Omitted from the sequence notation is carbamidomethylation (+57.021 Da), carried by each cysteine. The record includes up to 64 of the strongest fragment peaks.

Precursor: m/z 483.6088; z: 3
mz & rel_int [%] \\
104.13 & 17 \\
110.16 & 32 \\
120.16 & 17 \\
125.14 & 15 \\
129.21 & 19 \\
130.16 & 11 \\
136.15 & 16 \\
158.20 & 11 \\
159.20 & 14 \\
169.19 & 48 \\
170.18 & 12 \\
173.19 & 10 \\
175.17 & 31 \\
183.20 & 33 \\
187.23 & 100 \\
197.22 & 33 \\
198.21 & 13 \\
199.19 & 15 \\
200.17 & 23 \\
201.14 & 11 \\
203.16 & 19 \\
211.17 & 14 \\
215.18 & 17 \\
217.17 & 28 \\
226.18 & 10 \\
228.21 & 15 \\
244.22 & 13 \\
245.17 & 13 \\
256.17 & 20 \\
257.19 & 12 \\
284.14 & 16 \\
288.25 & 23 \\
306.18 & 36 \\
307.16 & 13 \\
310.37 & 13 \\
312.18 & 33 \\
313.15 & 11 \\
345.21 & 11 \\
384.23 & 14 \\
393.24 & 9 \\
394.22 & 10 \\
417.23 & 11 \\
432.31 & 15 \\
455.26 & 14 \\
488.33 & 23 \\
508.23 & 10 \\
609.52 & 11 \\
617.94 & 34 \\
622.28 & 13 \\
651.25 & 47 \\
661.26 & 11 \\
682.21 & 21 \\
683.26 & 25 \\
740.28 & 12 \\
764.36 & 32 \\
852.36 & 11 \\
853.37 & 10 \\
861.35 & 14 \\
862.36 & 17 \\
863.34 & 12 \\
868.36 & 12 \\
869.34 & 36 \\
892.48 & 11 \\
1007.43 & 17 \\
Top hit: TLNLDKLYAEIR
Confidence: 99%
Molecular formula: C65H109N17O20
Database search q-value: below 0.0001
Source protein: Uncharacterized protein (SPN3US_0201, G5DEU4)
Position in protein: 344-355
Organism: Salmonella phage
Order not shown by the fragments: T1-L2, N3-D5
Assigned peaks: a2 at 187.23, y5 at 651.25, y10²⁺ at 617.94, b3-NH3 at 312.18, b2-H2O at 197.22, y6 at 764.36, y1 at 175.17, y4 at 488.33, y2 at 288.25, b2 at 215.18, immonium Y at 136.15, y7 at 892.48, y3 at 417.23

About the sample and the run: The origin of the sample is Salmonella phage SPN3US. Sample conditions: material: cells; medium: M9CA medium with glucose. enzyme=trypsin. The instrument was Orbitrap Fusion Lumos. Low-resolution MS/MS; allow 0.5 m/z on fragment masses.